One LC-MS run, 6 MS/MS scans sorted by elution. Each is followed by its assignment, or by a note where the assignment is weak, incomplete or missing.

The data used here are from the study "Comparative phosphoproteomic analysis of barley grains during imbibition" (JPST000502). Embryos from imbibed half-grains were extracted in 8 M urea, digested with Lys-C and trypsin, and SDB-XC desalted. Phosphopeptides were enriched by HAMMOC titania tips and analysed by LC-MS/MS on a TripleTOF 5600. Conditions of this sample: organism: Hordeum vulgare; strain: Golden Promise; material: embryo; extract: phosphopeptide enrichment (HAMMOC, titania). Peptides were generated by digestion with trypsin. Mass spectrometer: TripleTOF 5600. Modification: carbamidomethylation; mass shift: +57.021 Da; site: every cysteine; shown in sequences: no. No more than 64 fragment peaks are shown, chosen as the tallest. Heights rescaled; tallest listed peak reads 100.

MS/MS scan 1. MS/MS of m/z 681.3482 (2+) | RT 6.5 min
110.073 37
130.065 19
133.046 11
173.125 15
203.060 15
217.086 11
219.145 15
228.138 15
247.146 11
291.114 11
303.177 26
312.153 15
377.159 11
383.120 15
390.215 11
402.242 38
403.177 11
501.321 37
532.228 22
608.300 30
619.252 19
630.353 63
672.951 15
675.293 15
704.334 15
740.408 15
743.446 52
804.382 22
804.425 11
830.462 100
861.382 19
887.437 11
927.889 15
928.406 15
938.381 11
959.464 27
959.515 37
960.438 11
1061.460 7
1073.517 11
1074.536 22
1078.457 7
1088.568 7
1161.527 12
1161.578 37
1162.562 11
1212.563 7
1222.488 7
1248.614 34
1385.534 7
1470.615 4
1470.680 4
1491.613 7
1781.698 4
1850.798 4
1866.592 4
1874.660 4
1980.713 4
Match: LSSDESLEVVQR
Certainty: secure, 99%
Other candidates: -
Theoretical neutral mass: 1360.6834 Da
Assigned peaks: 830.462 y7; 630.353 y5; 743.446 y6; 402.242 y3; 959.515 y8; 501.321 y4; 1161.578 y10; 1248.614 y11; 303.177 y2; 1074.536 y9; 532.228 b5; 619.252 b6; 861.382 b8; 173.125 a2; 403.177 b4; 960.438 b9

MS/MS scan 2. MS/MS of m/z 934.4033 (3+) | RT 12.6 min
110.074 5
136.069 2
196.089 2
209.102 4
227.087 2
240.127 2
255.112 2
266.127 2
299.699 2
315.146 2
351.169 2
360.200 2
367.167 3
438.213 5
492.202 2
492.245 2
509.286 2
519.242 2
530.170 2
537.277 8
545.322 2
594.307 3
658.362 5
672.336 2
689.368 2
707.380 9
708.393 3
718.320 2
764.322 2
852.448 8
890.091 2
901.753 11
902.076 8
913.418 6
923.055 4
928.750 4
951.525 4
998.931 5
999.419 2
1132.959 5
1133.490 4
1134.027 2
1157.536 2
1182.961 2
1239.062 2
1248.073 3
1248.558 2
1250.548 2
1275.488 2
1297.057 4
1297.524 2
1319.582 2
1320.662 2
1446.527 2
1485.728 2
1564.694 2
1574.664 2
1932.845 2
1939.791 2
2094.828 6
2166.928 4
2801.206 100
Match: AHGTAVGLPSDDDM[+15.9949]GNS[+79.9663]EVGHNALGAGR
Certainty: uncertain, 60%
Other candidates: AHGTAVGLPS[+79.9663]DDDM[+15.9949]GNSEVGHNALGAGR (outside chance, 30%)
The fragments leave the site open.
Assigned peaks (top candidate): 2801.206 prec; 901.753 prec-98^3+; 707.380 b8; 537.277 b6; 852.448 y9; 2094.828 y20; 110.074 imm H; 438.213 b5; 998.931 y20-98^2+; 658.362 y7; 1132.959 y22^2+; 209.102 b2; 951.525 y10; 1133.490 y23-98^2+; 1297.057 y26^2+; 2166.928 y22-98; 367.167 b4; 594.307 b7; 1248.073 y26-98^2+; 360.200 y4; 509.286 a6; 1320.662 y14-98; 689.368 b8-18; 266.127 b3; 1319.582 b14-64

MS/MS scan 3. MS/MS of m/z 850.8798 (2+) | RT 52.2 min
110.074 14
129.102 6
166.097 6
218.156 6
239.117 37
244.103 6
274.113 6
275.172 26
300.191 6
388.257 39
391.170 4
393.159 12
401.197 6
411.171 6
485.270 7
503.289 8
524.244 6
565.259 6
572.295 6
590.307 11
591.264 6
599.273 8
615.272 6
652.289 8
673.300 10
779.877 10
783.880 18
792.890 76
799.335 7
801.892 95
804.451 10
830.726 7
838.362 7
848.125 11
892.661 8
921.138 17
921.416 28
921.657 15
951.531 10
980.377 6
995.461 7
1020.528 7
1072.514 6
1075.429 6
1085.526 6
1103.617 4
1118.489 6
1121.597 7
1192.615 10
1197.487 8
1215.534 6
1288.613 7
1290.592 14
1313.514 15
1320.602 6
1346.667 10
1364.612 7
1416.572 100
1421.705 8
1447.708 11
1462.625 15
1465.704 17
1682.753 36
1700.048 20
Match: HTGDATS[+79.9663]FTISDLGAK
Certainty: favoured, 80%
Other candidates: HTGDAT[+79.9663]SFTISDLGAK (outside chance, 20%)
The fragments leave the site open.
Assigned peaks (top candidate): 801.892 prec-98^2+; 388.257 y4; 239.117 b2; 275.172 y3; 1465.704 y15-98; 1313.514 b12; 1462.625 y14; 1290.592 y12; 110.074 imm H; 393.159 b4-18; 590.307 y6; 951.531 y9; 804.451 y8; 1192.615 y12-98; 503.289 y5; 799.335 b8-98; 485.270 y5-18; 1020.528 y10-98; 1121.597 y11-98; 1215.534 b12-98; 129.102 y1-18; 572.295 y6-18

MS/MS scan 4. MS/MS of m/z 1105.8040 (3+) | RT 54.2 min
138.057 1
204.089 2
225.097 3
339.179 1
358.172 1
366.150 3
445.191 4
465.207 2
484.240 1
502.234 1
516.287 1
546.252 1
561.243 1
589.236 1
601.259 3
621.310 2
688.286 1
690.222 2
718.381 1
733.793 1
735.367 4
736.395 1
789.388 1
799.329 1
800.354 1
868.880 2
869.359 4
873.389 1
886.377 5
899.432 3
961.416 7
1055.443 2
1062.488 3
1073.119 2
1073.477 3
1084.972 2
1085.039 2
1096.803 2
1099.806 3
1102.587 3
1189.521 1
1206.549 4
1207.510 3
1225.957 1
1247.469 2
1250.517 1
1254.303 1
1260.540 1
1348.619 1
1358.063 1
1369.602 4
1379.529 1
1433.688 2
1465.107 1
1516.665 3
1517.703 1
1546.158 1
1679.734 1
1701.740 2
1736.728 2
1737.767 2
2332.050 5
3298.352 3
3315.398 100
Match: SHYGGVSES[+79.9663]PPSNSIGYFYGSTPENHSSYK
Certainty: uncertain, 60%
Other candidates: SHYGGVS[+79.9663]ESPPSNSIGYFYGSTPENHSSYK (outside chance, 25%)
The fragments leave the site open.
Assigned peaks (top candidate): 3315.398 prec; 886.377 b9-98; 2332.050 y21; 1206.549 y11; 445.191 b4; 1369.602 y12; 1062.488 y9; 1099.806 prec-18^3+; 1516.665 y13; 225.097 b2; 621.310 y5; 868.880 y15^2+; 1055.443 b19^2+; 1247.469 b12-18; 1701.740 b17-98; 1736.728 y15; 799.329 b8-18; 1379.529 b13; 484.240 y4; 733.793 b14^2+; 1358.063 y24^2+; 1546.158 y28^2+; 1679.734 y14; 1189.521 y11-17

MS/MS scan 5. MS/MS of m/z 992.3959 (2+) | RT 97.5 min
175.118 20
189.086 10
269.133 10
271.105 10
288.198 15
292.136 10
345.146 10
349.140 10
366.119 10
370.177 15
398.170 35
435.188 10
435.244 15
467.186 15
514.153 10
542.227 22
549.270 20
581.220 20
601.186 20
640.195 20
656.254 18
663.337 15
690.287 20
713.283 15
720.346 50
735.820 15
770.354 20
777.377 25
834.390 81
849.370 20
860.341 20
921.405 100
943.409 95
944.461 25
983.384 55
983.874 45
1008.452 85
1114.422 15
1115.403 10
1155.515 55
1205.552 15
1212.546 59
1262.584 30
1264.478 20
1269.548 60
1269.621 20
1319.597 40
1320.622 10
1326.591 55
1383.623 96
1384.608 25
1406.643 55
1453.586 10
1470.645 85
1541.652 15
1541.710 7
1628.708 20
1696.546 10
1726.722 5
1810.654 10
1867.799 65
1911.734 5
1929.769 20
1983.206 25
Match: TSS[+79.9663]SASGGGGFSSGGGNNM[+15.9949]LR
Certainty: favoured, 75%
Other candidates: TSSS[+79.9663]ASGGGGFSSGGGNNM[+15.9949]LR (outside chance, 10%); TS[+79.9663]SSASGGGGFSSGGGNNM[+15.9949]LR (outside chance, 10%)
The fragments leave the site open.
Assigned peaks (top candidate): 921.405 y9; 1383.623 y15; 943.409 prec-98^2+; 1008.452 y10; 1470.645 y16; 834.390 y8; 1269.548 y13; 1212.546 y12; 983.384 prec-18^2+; 1326.591 y14; 1155.515 y11; 1406.643 y16-64; 720.346 y6; 983.874 prec-17^2+; 1262.584 y14-64; 777.377 y7; 944.461 y10-64; 175.118 y1; 601.186 b6; 640.195 b7-18; 849.370 y19-98^2+; 1628.708 y18; 1541.652 y17; 288.198 y2; 435.244 y3; 663.337 y5; 735.820 y16^2+; 189.086 b2; 345.146 b4-98; 514.153 b5; 1453.586 y16-17

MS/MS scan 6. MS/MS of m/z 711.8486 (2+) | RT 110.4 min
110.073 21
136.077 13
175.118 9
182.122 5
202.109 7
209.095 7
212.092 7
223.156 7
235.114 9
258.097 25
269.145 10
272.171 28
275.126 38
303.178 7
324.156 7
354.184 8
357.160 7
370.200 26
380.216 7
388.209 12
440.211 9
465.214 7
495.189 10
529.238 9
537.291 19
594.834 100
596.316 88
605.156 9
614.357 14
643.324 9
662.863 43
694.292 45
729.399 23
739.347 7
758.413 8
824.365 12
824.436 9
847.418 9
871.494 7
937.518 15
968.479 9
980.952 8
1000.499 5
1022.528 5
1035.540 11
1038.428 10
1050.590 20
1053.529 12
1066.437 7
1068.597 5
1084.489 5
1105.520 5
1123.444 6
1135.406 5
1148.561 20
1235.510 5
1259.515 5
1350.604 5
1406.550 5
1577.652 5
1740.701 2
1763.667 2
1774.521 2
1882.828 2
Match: HHILLDPSAS[+79.9663]PR
Certainty: probable, 90%
Other candidates: HHILLDPS[+79.9663]ASPR (outside chance, 10%)
The fragments leave the site open.
Theoretical neutral mass: 1421.6817 Da
Assigned peaks (top candidate): 596.316 y6-98; 694.292 y6; 662.863 prec-98^2+; 275.126 b2; 272.171 y2; 370.200 b3-18; 729.399 b6; 110.073 imm H; 1148.561 y10; 1050.590 y10-98; 937.518 y9-98; 388.209 b3; 1053.529 b10-98; 824.436 y8-98; 175.118 y1; 643.324 y11^2+